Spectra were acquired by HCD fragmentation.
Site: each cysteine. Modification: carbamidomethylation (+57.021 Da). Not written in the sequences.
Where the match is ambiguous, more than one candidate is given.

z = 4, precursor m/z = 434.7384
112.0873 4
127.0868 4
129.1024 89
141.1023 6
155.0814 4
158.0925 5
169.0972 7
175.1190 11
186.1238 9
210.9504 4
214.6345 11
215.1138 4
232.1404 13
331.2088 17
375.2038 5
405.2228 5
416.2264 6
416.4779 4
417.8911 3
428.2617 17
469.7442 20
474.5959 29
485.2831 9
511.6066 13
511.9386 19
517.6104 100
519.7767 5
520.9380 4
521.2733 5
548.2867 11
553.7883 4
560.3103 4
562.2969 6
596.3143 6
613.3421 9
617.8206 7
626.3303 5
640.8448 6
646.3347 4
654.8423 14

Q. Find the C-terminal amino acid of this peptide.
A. R (arginine).

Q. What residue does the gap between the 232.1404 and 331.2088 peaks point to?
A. The gap comes to 99.0684. The residue that fits is valine (V), residue mass 99.0684.

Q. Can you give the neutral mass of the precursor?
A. 1734.924 Da, obtained as 4 × (m/z − 1.00728).

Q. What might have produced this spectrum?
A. GKEGLRGPRGDQGPVGR
P(correct): 99%

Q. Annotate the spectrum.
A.
- 112.0873: R-NH3 immonium
- 127.0868: int. GP-CO
- 155.0814: int. GP
- 158.0925: y1-NH3
- 169.0972: b2-NH3
- 175.1190: y1
- 186.1238: b2
- 214.6345: y4^2
- 215.1138: y2-NH3
- 232.1404: y2
- 331.2088: y3
- 375.2038: b11^3
- 417.8911: b12^3
- 428.2617: y4
- 474.5959: y14^3
- 485.2831: y5
- 517.6104: y15^3
- 519.7767: y10^2
- 521.2733: b16^3
- 548.2867: y11^2
- 553.7883: b11-NH3^2
- 560.3103: y16^3
- 562.2969: b11^2
- 596.3143: y6-NH3
- 613.3421: y6
- 617.8206: b12-NH3^2
- 626.3303: b12^2
- 646.3347: b13-NH3^2
- 654.8423: b13^2

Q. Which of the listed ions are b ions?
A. b2, b11, b12, b13 and b16.

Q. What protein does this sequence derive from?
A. Collagen alpha-2(I) chain (COL1A2, P08123), residues 814 to 830.

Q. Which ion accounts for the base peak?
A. m/z 517.6104 corresponds to y15^3, i.e. the last 15 residues (EGLRGPRGDQGPVGR), charge 3+.